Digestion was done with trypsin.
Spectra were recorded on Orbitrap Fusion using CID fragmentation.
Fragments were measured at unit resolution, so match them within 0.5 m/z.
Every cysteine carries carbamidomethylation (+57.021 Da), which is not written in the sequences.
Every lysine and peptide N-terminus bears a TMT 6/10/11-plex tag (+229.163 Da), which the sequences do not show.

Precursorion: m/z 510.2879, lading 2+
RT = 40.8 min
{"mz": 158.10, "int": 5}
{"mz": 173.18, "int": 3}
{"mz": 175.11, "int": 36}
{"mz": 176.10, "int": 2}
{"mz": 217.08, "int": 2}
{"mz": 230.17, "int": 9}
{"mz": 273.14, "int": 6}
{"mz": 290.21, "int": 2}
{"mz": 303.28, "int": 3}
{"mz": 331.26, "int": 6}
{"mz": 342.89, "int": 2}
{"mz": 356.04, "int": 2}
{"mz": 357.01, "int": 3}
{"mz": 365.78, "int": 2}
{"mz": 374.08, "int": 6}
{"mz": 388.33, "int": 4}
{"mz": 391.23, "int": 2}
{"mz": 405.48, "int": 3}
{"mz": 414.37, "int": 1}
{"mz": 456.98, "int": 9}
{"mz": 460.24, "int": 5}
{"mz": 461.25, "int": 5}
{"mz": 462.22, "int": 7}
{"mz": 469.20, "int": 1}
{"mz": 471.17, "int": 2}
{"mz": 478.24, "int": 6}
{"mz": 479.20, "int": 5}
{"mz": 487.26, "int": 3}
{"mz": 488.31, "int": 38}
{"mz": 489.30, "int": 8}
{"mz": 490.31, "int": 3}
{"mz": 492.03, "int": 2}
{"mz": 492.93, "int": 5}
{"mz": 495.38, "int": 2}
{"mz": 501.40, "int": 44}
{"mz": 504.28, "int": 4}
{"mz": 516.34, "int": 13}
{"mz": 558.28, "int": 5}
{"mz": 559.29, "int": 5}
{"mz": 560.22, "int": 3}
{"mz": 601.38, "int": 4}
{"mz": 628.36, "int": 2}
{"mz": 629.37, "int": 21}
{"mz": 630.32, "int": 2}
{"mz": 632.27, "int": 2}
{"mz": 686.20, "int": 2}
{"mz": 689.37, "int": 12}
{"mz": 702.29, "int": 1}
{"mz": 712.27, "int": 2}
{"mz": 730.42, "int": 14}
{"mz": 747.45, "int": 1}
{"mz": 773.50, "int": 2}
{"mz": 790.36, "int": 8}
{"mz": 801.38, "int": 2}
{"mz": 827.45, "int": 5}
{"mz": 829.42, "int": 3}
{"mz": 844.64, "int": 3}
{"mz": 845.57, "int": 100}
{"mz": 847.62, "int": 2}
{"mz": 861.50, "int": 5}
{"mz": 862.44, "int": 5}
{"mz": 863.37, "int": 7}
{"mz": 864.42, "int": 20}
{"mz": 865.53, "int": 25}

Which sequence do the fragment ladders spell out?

Given a precursor m/z of 510.2879 and a charge of 2+, the neutral mass equals 1018.561 Da.

y ions, from the C-terminus, starting at water plus a proton (19.018):
y1 175.11: +156.09 = R
y2 290.21: +115.10 = D
y3 391.23: +101.02 = T
y4 504.28: +113.05 = L/I
y6 689.37: +185.09 = a gap that could be A + N, or G + Q
From: last y ion; to: whole peptide (MH+); difference: 330.20 = T with the terminal +229.16

The b ladder begins at 1.007 (a proton) and is read from the N-terminus:
b1 331.26: +330.25 = T with the terminal +229.16
b2 388.33: +57.07 = G
b3 516.34: +128.01 = Q
b4 629.37: +113.03 = L/I
b5 730.42: +101.05 = T
b6 845.57: +115.15 = D
Last b ion to MH+ minus water: 155.99 = R

Matched to TGQLTDR, 1018.561 Da calc. These steps cannot tell L from I.

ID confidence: 0.99
Ion assignments: y1 175.11; y2 290.21; y3 391.23; y4 504.28; y6 689.37; b1 331.26; b2 388.33; b3 516.34; b4 629.37; b5 730.42; b6 845.57; y1-NH3 158.10; y2-NH3 273.14; y4-NH3 487.26; b6-H2O 827.45; a1 303.28; a3 488.31; a4 601.38; precursor-H2O^2 501.40; b4 iso1 630.32